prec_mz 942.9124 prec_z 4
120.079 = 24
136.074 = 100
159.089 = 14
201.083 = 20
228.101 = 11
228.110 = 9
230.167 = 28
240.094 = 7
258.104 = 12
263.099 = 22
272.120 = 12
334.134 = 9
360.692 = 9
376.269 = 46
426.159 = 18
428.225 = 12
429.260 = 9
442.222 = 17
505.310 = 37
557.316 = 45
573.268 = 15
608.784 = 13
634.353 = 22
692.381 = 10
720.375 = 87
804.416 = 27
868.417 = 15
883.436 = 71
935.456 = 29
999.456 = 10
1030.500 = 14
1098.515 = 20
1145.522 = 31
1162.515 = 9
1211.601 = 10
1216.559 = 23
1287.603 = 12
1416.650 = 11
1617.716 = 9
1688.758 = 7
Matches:
1) [TMT6plex]-AQQYYFDAAEAEAWM[Oxidation]SEQELYMM[Oxidation]SEEK[TMT6plex] 0.95
Modifications: a TMT 6/10/11-plex tag on the N-terminus, oxidation on M15, oxidation on M23 and a TMT 6/10/11-plex tag on K27
Mass error: -13.7 ppm
Cleavages seen: 15 of 26
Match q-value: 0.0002
Source protein: Spectrin beta chain, non-erythrocytic 1 (Sptbn1, Q62261)
Position in protein: 1594-1620
Organism: Mus musculus
Residues whose order the peaks leave open: A1-Q2, A11-L20, M23-S24
Annotated peaks: 120.079: Imm-F, 136.074: Imm-Y, 159.089: Imm-W, 201.083: internal AE, 230.167: tag ion, 240.094: internal EQ-H2O, 258.104: internal EQ, 263.099: internal FD, 272.120: internal AAE, 334.134: internal FDA, 376.269: y1, 426.159: internal YFD, 429.260: b2, 505.310: y2, 557.316: b3, 634.353: y3, 692.381: a4, 720.375: b4, 804.416: y5-CH4SO, 868.417: y5, 883.436: b5, 935.456: y6-CH4SO, 999.456: y6, 1030.500: b6, 1098.515: y7-CH4SO, 1145.522: b7, 1162.515: y7, 1211.601: y8-CH4SO, 1216.559: b8, 1287.603: b9, 1416.650: b10

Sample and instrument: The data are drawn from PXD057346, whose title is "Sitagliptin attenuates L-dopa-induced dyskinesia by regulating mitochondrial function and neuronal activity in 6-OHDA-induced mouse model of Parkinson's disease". Organism: Mus musculus. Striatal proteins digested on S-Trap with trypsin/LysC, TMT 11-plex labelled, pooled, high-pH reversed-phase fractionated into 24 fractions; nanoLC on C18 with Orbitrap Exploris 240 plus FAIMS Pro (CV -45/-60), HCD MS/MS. Sample conditions: run type: fraction series; material: striatum; mixed conditions: vehicle + L-dopa and sitagliptin + L-dopa; fraction: fraction 05. Protein cleavage by trypsin. Instrument used: Orbitrap Exploris 240. Fragmentation used: HCD.